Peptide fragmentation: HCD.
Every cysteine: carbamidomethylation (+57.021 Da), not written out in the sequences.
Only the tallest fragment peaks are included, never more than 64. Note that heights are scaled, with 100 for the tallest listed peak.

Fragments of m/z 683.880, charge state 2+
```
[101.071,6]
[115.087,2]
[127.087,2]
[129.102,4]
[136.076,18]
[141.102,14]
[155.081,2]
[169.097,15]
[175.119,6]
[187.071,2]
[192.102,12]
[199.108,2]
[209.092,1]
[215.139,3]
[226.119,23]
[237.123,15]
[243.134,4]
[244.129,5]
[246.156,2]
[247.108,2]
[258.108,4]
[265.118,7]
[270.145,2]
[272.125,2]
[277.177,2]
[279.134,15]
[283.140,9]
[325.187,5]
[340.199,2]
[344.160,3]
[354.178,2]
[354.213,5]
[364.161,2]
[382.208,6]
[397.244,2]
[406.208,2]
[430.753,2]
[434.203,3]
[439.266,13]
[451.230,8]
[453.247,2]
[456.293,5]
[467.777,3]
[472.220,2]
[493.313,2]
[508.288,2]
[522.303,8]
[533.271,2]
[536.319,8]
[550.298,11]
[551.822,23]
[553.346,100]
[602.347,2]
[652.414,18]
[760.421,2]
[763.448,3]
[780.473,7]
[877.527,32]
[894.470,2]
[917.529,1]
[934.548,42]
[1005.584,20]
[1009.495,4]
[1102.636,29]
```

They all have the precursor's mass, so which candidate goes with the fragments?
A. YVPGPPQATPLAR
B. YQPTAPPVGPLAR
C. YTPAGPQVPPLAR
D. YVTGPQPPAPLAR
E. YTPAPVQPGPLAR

Which one? C, YTPAGPQVPPLAR. Matched ions (b and y): 4 for A, 6 for B, 15 for C, 4 for D and 10 for E.

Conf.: firm
Matched peaks: 175.119: y1 | 246.156: y2 | 456.293: y4 | 553.346: y5 | 652.414: y6 | 780.473: y7 | 877.527: y8 | 439.266: y8²⁺ | 934.548: y9 | 467.777: y9²⁺ | 1005.584: y10 | 1102.636: y11 | 551.822: y11²⁺ | 602.347: y12²⁺ | 265.118: b2 | 536.319: y5-NH3 | 763.448: y7-NH3 | 430.753: y8-NH3²⁺ | 917.529: y9-NH3 | 247.108: b2-H2O | 344.160: b3-H2O | 472.220: b5-H2O | 237.123: a2 | 127.087: int(GP-CO) | 141.102: int(PA-CO) | 155.081: int(GP) | 169.097: int(PA) | 199.108: int(TP) | 226.119: int(PQ) | 270.145: int(TPA) | 283.140: int(GPQ) | 325.187: int(PQV) | 354.178: int(AGPQ) | 382.208: int(GPQV) | 451.230: int(PAGPQ) | 550.298: int(PAGPQV) | 101.071: immonium Q | 136.076: immonium Y